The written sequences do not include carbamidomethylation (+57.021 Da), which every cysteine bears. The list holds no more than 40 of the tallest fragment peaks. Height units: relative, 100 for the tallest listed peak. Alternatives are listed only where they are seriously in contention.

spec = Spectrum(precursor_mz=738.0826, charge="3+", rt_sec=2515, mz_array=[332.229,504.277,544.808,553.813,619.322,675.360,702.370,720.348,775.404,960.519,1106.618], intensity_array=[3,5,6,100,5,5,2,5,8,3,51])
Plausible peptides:
* VLVGGGLGRTPVVGAFINEFLP	about even, 45%

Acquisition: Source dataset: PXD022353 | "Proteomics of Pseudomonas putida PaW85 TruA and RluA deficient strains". This sample is of Pseudomonas putida KT2440 origin. Sample conditions: strain: PaW85 (KT2440 isogenic); material: whole cells; genotype: wild type; medium: M9 glucose + casamino acids; time: mid-log phase. The protease used was trypsin. Instrument for these spectra: LTQ Orbitrap XL.